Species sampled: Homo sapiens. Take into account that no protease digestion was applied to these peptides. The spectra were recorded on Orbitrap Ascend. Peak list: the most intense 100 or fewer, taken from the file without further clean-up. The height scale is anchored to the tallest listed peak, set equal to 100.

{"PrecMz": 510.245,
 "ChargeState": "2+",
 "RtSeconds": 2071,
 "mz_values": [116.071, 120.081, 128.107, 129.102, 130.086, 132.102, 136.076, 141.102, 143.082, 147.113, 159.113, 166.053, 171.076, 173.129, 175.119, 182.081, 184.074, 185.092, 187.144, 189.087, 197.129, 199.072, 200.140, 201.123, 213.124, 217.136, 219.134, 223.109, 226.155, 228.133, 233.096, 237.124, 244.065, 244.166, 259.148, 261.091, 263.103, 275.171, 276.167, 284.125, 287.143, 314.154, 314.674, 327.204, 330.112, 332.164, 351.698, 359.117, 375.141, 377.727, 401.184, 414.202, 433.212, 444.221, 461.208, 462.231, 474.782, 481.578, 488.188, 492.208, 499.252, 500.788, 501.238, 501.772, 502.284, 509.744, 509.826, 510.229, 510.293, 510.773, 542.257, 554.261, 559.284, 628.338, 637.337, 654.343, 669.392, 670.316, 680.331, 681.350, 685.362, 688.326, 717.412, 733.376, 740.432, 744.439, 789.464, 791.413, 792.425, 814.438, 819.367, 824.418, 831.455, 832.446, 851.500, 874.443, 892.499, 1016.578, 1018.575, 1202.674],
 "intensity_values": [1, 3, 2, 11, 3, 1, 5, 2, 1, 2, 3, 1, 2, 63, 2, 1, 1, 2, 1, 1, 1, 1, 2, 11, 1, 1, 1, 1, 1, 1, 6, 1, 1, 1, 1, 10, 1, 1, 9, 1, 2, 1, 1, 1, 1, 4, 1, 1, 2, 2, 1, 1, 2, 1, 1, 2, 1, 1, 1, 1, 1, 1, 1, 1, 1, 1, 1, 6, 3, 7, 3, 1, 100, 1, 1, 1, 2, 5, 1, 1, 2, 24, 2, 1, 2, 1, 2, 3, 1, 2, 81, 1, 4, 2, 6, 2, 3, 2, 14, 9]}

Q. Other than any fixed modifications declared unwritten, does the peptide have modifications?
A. Modifications to report: none.

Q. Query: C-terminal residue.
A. Arginine, symbol R.

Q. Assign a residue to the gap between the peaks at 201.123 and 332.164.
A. The interval measures 131.041 and matches methionine (M), residue mass 131.040.

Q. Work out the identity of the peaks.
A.
175.119 → y1 +R
276.167 → y2 +T
462.231 → y4 +GE
559.284 → y5 +P
688.326 → y6 +E
819.367 → y7 +M
201.123 → b2 +SI
332.164 → b3 +M
461.208 → b4 +E
444.221 → y4-H2O
223.109 → y4-NH3++
542.257 → y5-NH3
670.316 → y6-H2O
401.184 → y7-H2O++
314.154 → b3-H2O
173.129 → a2
433.212 → a4
501.238 → prec-H2O++
233.096 → ME-CO internal
261.091 → ME internal
284.125 → EPG internal

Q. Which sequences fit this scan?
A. SIMEPGETR
Reliability: 99%

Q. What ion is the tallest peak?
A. The peak at m/z 559.284 is y5: the last 5 residues (PGETR), charge 1+.